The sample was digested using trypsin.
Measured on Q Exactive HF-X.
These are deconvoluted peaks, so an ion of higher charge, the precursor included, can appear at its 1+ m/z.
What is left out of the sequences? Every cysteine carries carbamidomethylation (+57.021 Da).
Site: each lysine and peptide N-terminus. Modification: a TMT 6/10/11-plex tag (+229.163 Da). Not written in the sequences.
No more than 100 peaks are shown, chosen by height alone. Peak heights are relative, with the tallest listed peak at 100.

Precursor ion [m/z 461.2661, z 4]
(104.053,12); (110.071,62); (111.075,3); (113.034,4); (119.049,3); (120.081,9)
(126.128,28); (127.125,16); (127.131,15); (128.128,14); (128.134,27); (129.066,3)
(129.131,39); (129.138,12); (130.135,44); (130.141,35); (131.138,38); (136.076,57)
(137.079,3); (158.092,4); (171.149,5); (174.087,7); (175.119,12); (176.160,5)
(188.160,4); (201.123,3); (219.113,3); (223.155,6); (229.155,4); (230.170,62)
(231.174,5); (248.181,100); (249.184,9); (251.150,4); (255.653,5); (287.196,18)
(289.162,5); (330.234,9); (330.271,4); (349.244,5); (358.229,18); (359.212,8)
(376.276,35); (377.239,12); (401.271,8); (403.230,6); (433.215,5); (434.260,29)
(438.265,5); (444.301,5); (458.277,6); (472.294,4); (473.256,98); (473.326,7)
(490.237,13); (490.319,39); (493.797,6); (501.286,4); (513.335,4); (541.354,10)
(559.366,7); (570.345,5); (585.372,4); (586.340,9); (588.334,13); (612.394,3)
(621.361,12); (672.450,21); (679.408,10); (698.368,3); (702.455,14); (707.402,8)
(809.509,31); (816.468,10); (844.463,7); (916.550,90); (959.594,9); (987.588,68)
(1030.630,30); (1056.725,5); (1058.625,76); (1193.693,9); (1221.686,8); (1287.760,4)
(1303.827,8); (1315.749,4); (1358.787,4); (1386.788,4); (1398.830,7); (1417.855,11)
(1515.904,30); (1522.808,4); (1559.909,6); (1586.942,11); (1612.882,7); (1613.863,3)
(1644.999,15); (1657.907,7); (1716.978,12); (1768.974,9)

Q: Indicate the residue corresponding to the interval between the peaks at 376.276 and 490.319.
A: The separation is 114.043, consistent with asparagine (N) at residue mass 114.043.

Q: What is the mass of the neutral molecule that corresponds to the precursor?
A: Mass (neutral) 1841.035 Da, computed as (m/z − 1.00728) × 4.

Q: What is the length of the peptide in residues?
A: Residues: 10.

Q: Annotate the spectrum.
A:
  376.276 y1 +K
  490.319 y2 +N
  621.361 y3 +M
  702.455 b2 +KD
  916.550 b4 +VD
  987.588 b5 +A
  1058.625 b6 +A
  1221.686 b7 +Y
  959.594 a5
  1030.630 a6
  1193.693 a7
  104.053 immonium M
  136.076 immonium Y
  230.170 whole tag
  126.128 tag reporter
  127.125 tag reporter
  127.131 tag reporter
  128.128 tag reporter
  128.134 tag reporter
  129.131 tag reporter
  129.138 tag reporter
  130.135 tag reporter
  130.141 tag reporter
  131.138 tag reporter
  137.079 immonium Y+i
  231.174 whole tag+i

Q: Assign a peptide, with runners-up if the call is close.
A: KDVDAAYMNK
Estimated probability: 0.99
Competing matches: none

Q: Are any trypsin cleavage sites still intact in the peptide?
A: missed=1; after K1.

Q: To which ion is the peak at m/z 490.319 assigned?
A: It is y2 at m/z 490.319: the last 2 residues (NK), charge 1+.